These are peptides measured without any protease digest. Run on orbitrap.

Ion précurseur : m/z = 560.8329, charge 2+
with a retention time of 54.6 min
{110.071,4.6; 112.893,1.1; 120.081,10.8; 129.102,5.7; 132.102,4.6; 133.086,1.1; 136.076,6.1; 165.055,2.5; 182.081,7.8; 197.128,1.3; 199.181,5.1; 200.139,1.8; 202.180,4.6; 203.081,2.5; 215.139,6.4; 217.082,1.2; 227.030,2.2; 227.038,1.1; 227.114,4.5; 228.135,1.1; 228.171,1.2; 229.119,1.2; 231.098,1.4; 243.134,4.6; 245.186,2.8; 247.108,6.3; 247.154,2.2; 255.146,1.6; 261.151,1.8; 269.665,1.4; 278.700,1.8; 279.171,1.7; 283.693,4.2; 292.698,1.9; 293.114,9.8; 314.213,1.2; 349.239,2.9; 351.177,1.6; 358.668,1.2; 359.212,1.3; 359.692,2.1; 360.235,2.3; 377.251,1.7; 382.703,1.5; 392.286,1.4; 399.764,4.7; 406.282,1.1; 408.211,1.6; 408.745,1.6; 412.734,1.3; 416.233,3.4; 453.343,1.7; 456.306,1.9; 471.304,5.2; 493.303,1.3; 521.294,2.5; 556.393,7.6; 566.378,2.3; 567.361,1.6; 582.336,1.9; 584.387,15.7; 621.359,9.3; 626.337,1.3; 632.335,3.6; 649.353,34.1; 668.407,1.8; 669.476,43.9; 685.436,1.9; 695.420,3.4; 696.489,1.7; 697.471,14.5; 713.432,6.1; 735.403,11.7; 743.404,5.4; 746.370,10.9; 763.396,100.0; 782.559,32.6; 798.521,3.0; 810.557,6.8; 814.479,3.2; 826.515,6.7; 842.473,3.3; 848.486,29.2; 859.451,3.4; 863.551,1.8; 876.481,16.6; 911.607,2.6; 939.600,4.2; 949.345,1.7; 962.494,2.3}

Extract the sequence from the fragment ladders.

The precursor, m/z 560.8329 with charge state 2+, has neutral mass 1119.651 Da.

b ladder as read from the N-terminus, with a proton (1.007) as the base:
b? 408.211: +407.204 = unidentified residues
b? 521.294: +113.083 = L/I
b? 649.353: +128.059 = Q
b? 763.396: +114.043 = N
b? 876.481: +113.085 = L/I
Gap between the last b ion and the whole peptide (MH+, less water): 226.17 = tentatively L/I + L/I

Result: [407.204]LQNL[226.17], incomplete where a mass is shown. Mass does not tell L from I, so L stands for either.

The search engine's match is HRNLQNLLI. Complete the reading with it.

The gap of 407.204 is HRN, calculated 407.203.
The gap of 226.17 is LI, calculated 226.168.
Calculated mass 1119.651 Da; observed 1119.651 Da.

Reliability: 0.99
Peak annotations: 132.102 y1 +I, 245.186 y2 +L, 408.211 b3 +HRN, 521.294 b4 +L, 261.151 b4(2+), 649.353 b5 +Q, 763.396 b6 +N, 876.481 b7 +L, 746.370 b6-NH3, 859.451 b7-NH3, 493.303 a4, 621.359 a5, 735.403 a6, 848.486 a7, 110.071 immonium H